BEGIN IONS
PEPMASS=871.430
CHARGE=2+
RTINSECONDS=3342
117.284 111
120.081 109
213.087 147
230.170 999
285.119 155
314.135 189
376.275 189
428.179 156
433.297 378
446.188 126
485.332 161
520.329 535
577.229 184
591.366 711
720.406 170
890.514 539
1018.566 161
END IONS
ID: [Acetyl]-TSTNMFQGLEASGK[TMT6plex] (confidence 99%)
Chemical formula: C71[13C]4H121N18[15N]O26S; Matched intensity: 92%; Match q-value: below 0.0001; From protein: Jupiter microtubule associated homolog 2 (jpt2, F1Q6E4); Taxon: Danio rerio; Precursor neutral mass: 1740.845 Da; Order not fixed by the main ion series: T1-N4, G8-L9
Matched peaks: immonium F (120.081) | b2-H2O (213.087) | cleaved tag (230.170) | b3-H2O (314.135) | y1 (376.275) | b4-H2O (428.179) | y2 (433.297) | b4 (446.188) | y3 (520.329) | b5 (577.229) | y4 (591.366) | y5 (720.406) | y7 (890.514) | y8 (1018.566)

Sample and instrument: The sample originates from Danio rerio. The sample: material: testis; time: 21 days exposure. Proteolysis: trypsin. Analysis was carried out on Q Exactive.